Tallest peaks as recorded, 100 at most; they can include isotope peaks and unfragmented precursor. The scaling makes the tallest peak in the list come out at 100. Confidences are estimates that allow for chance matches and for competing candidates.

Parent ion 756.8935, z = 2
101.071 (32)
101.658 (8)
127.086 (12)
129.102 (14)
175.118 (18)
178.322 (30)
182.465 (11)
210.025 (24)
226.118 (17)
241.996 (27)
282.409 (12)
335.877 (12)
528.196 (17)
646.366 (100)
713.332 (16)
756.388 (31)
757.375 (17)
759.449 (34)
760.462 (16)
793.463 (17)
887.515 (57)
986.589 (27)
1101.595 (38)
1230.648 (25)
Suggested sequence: GPQEDVQLPVFQR 99%
Molecular formula: C67H105N19O21 | Calculated mass: 1511.7732 Da | Error: -0.5 ppm | Explained intensity: 59% | Bond coverage: 7 of 12 | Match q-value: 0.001 | Precursor neutral mass: 1511.772 Da
Peak identities: imm(Q) (101.071), a2 (127.086), y1 (175.118), int. PQ (226.118), y5 (646.366), y6 (759.449), y7 (887.515), y8 (986.589), y9 (1101.595), y10 (1230.648)

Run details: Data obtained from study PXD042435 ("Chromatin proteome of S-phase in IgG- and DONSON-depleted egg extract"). Source species: Xenopus laevis. Experimental condition: material: egg extract replicating chromatin; fraction: band 04. Protein digestion was performed with trypsin. The data come from Orbitrap Fusion Lumos.